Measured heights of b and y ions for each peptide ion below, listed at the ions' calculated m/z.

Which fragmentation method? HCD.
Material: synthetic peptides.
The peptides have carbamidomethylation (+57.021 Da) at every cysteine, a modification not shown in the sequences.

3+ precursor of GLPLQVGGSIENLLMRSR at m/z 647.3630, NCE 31
171.113 4 b(2)
175.119 2 y(1)
268.166 5 b(3)
381.250 1 b(4)
445.255 4 y(7) 2+
509.777 2 y(8) 2+
566.319 2 y(9) 2+
608.377 1 b(6)
609.835 3 y(10) 2+
638.346 10 y(11) 2+
666.856 75 y(12) 2+
716.390 65 y(13) 2+
722.420 1 b(8)
780.420 100 y(14) 2+
836.962 31 y(15) 2+
885.488 49 y(16) 2+
889.504 1 y(7)

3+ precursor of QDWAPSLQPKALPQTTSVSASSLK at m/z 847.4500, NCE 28
147.113 4 y(1)
244.093 26 b(2)
260.197 2 y(2)
347.229 2 y(3)
430.172 28 b(3)
434.261 3 y(4)
501.209 20 b(4)
505.298 3 y(5)
592.330 10 y(6)
603.322 19 y(12) 2+
611.814 2 b(11) 2+
659.864 3 y(13) 2+
668.356 1 b(12) 2+
691.398 5 y(7)
759.430 2 y(15) 2+
778.430 8 y(8)
798.378 1 b(7)
807.957 22 y(16) 2+
871.986 4 y(17) 2+
879.478 10 y(9)
926.437 2 b(8)
928.528 3 y(18) 2+
972.044 5 y(19) 2+
980.526 13 y(10)
1020.570 100 y(20) 2+
1023.489 1 b(9)
1054.045 2 b(20) 2+
1056.089 21 y(21) 2+
1108.584 4 y(11)
1149.129 13 y(22) 2+
1205.637 43 y(12)
1206.642 29 y(23) 2+
1222.621 4 b(11)
1318.721 8 y(13)
1335.706 3 b(12)
1389.758 4 y(14)
1517.853 2 y(15)
1614.906 11 y(16)

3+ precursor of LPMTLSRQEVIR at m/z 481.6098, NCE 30
175.119 8 y(1)
211.144 5 b(2)
387.271 2 y(3)
400.741 1 y(6) 2+
444.257 51 y(7) 2+
500.799 12 y(8) 2+
516.314 1 y(4)
551.322 78 y(9) 2+
616.843 100 y(10) 2+
644.373 2 y(5)
665.369 74 y(11) 2+
927.508 1 b(8)

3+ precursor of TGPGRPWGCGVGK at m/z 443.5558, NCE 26
147.113 4 y(1)
159.076 17 b(2)
204.134 5 y(2)
360.224 1 y(4)
430.708 1 y(8) 2+
508.758 1 y(9) 2+
520.255 2 y(5)
537.269 22 y(10) 2+
577.276 4 y(6)
585.795 100 y(11) 2+
614.306 47 y(12) 2+
860.408 2 y(8)

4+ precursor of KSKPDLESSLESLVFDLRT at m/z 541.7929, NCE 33
120.066 5 y(1)
216.134 3 b(2)
276.167 3 y(2)
326.177 9 y(5) 2+
344.229 2 b(3)
375.711 4 y(6) 2+
389.251 49 y(3)
399.721 1 b(7) 2+
434.558 2 b(12) 3+
443.237 2 b(8) 2+
486.753 8 b(9) 2+
504.278 28 y(4)
505.275 7 b(14) 3+
543.295 11 b(10) 2+
556.309 1 b(5)
607.817 17 b(11) 2+
651.333 100 b(12) 2+
651.346 100 y(5)
669.393 2 b(6)
707.875 8 b(13) 2+
748.386 2 y(13) 2+
750.414 27 y(6)
757.409 3 b(14) 2+
798.436 3 b(7)
863.499 2 y(7)
885.468 2 b(8)
950.531 2 y(8)
972.500 2 b(9)
1085.584 2 b(10)
1301.658 1 b(12)

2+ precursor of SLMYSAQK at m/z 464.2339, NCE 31
147.113 10 y(1)
201.123 50 b(2)
275.171 16 y(2)
332.164 3 b(3)
346.208 18 y(3)
364.176 2 y(6) 2+
433.241 41 y(4)
596.304 62 y(5)
727.344 100 y(6)
840.428 2 y(7)

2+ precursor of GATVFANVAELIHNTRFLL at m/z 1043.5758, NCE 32
230.114 38 b(3)
329.182 21 b(4)
476.250 8 b(5)
649.403 23 y(5)
763.446 43 y(6)
879.489 12 y(15) 2+
900.505 97 y(7)
978.029 11 b(18) 2+
1013.589 47 y(8)
1126.673 49 y(9)
1255.716 38 y(10)
1326.753 100 y(11)
1425.821 27 y(12)
1539.864 37 y(13)
1610.901 20 y(14)
1757.970 9 y(15)